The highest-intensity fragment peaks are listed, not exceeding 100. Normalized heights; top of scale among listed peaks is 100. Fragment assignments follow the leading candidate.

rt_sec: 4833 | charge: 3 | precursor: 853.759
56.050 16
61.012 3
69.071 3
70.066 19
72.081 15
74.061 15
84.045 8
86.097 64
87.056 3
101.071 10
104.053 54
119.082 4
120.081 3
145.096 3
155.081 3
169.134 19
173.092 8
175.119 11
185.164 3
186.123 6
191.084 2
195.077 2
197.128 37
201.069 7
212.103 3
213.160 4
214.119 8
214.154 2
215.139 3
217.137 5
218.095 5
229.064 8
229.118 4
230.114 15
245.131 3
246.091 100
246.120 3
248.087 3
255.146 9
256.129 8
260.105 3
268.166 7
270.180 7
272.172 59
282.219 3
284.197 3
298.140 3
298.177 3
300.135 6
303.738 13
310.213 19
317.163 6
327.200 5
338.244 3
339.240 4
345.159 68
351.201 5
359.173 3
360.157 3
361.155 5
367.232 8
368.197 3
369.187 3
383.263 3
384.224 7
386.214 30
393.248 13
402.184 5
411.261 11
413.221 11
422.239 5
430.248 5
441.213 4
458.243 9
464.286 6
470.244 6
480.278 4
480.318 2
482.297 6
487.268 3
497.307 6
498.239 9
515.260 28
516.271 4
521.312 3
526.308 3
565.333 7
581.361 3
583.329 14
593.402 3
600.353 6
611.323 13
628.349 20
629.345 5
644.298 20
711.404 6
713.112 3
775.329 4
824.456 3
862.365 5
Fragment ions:
70.066: imm P
72.081: imm V
74.061: imm T
84.045: imm E-H2O
86.097: imm L/I
87.056: imm N
101.071: imm Q
104.053: imm M
145.096: int TA-CO
155.081: int TA-H2O
169.134: int PV-CO
173.092: int TA
175.119: y1
185.164: int VL-CO
186.123: int NV-CO
197.128: int PV
212.103: int NP
213.160: int VL
214.119: int NV
215.139: int IT
217.137: int ML-CO
218.095: a2
229.064: b2-NH3
229.118: int LD
230.114: int TQ
245.131: int ML
246.091: b2
255.146: y2-NH3
260.105: int QM
268.166: int GLP
270.180: int VLG
272.172: y2
284.197: int LGL
310.213: int LPV
317.163: a3
327.200: int NVL
345.159: b3
360.157: int MLD
361.155: int TQM
367.232: int GLPV
369.187: y3-NH3
383.263: int VLGL
384.224: int NVLG
386.214: y3
411.261: int PVIT
430.248: a4
441.213: b4-NH3
458.243: b4
482.297: int PVITA
487.268: a5
498.239: b5-NH3
515.260: b5
600.353: a6
611.323: b6-NH3
628.349: b6
644.298: y5
862.365: y7
Candidates, best first:
1. MNVLGLPVITATQMLDSMEENPR 0.99
PTMs: none | Calculated monoisotopic mass: 2558.2543 Da | Intensity explained: 79% | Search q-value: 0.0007 | Protein match: Pyruvate kinase (FTRO_0020520, A0A3F3GXP2) | Residues: 268-290

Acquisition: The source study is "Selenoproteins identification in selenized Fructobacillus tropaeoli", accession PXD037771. Taxonomy: Fructobacillus tropaeoli. Experimental condition: strain: CRL 2034; material: cell-free extract; medium: MRSf; time: 24 h growth; extract: size-exclusion chromatography selenium peak fraction, trypsin digest. Proteolysis was carried out with trypsin. The instrument in this experiment was Q Exactive HF; ions were fragmented by HCD.